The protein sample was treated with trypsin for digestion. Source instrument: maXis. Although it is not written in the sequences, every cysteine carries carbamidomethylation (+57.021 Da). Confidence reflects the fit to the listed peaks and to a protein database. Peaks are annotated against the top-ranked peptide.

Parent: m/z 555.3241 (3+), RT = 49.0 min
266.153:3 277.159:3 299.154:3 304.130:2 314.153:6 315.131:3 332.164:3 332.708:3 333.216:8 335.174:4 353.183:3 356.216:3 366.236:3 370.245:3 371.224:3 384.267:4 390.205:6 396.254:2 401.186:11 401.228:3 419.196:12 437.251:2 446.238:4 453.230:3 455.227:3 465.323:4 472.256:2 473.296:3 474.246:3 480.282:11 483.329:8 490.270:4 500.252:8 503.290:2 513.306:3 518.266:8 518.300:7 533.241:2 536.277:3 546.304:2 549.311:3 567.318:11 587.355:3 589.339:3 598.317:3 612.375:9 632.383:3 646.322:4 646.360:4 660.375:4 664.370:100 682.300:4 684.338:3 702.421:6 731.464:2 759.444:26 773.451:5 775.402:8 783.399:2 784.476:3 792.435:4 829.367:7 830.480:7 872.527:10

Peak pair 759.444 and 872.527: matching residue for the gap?
The residue matching the gap of 113.083 is leucine or isoleucine (L/I), residue mass 113.084.

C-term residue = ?
Lysine, i.e. K.

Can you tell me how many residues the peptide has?
Residues: 15.

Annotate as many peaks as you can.
y3 333.216
y4 480.282
y5 567.318
y6 664.370
y7 792.435
b4 370.245
b5 483.329
b6 612.375
b7 759.444
b8 872.527
y6-H2O 646.360
y7-NH3 775.402
b5-H2O 465.323
b7-H2O++ 371.224
parent-H2O+++ 549.311
int PSF-H2O 314.153
int PSF 332.164
int LEF 390.205
int PSFS 419.196
int LEFL 503.290
int EFLQ 518.266
int KLEF 518.300

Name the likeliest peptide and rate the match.
VAAKLEFLQPSFSVK - 99%

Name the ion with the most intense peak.
The peak at m/z 664.370 belongs to y6, i.e. the last 6 residues (PSFSVK), charge 1+.